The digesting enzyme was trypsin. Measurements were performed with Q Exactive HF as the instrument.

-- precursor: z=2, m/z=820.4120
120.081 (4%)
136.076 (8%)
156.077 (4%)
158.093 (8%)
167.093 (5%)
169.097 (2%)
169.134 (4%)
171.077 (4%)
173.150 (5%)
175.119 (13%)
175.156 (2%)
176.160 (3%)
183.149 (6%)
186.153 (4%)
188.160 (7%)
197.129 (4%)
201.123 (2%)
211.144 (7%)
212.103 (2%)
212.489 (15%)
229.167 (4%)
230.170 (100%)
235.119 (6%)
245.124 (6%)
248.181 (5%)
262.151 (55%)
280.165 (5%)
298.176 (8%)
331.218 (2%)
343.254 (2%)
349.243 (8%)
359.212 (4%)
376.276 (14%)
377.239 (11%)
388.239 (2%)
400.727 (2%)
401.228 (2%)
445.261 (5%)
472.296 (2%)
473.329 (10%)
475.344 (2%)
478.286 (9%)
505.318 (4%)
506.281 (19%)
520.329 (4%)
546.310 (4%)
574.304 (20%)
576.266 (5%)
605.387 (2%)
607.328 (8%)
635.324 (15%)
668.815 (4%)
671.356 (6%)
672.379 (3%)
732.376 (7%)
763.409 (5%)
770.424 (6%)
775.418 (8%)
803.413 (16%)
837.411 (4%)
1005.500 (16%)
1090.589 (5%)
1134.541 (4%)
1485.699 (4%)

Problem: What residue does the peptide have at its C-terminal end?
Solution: Arginine (R)

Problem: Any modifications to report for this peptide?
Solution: Yes, it bears a TMT 6/10/11-plex tag on the N-terminus.

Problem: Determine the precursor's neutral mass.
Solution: Multiplying (m/z − 1.00728) by 2 gives a neutral mass of 1638.809 Da.

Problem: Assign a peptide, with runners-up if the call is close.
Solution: (+229.16)-FEEPAPLSYDSR
Probability correct: 0.99

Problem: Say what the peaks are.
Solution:
120.081  imm F
136.076  imm Y
158.093  y1-NH3
175.119  y1
230.170  whole tag
245.124  y2-NH3
262.151  y2
280.165  internal-PLS-H2O
298.176  internal-PLS
349.243  a1
377.239  b1
478.286  a2
506.281  b2
576.266  internal-PLSYD
607.328  a3
635.324  b3
732.376  b4
775.418  a5
803.413  b5
837.411  y7
1005.500  y9
1134.541  y10

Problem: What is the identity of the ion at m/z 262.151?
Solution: m/z 262.151, ion y2, the last 2 residues (SR), charge 1+.